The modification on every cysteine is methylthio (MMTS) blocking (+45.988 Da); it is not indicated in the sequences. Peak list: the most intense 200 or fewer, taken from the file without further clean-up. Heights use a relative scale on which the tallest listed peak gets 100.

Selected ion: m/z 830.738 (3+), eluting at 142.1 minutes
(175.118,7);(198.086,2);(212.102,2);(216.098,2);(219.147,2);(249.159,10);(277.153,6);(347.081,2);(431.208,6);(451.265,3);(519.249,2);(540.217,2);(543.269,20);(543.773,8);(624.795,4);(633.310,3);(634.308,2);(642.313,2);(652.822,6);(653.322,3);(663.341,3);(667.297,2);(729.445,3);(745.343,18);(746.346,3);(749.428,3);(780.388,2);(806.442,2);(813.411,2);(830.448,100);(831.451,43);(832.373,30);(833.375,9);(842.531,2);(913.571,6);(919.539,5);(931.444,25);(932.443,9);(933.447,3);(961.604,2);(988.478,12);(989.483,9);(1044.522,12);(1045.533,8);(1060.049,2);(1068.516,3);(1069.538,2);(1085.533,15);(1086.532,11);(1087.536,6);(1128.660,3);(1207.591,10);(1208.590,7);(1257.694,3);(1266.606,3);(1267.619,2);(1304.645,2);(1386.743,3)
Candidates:
1. QLLHSAVGLCNTYLVSPEQSER [99%]
Modifications: only the fixed ones
Chemical formula: C106H172N30O35S2
Intensity explained: 40%
Cleavages seen: 11 of 21
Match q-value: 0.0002
Neutral mass: 2489.192 Da
Ion assignments:
- 175.118: y1+ +R
- 519.249: y4+ +QSE
- 745.343: y6+ +PE
- 832.373: y7+ +S
- 931.444: y8+ +V
- 1044.522: y9+ +L
- 1207.591: y10+ +Y
- 749.428: b7+
- 806.442: b8+ +G
- 919.539: b9+ +L
- 1068.516: b10+ +C
- 642.313: b12++ +NT
- 780.388: b14++ +YL
- 451.265: b9-H2O++
- 1266.606: b12-NH3+
- 633.310: b12-H2O++
- 198.086: int NT-H2O
- 216.098: int NT
- 249.159: int YL-CO
- 277.153: int YL
- 746.346: y6+ isotope
- 833.375: y7+ isotope
- 932.443: y8+ isotope
- 933.447: y8+ 2nd isotope
- 1045.533: y9+ isotope
- 1208.590: y10+ isotope
- 1267.619: b12-NH3+ isotope

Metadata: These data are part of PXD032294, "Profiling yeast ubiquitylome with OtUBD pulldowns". Sample organism: Saccharomyces cerevisiae. Conditions of this sample: material: whole cell lysate, affinity pulldown eluate; medium: YPD; time: mid-exponential phase. The sample was digested using trypsin. Tandem mass spectra were obtained on Q Exactive.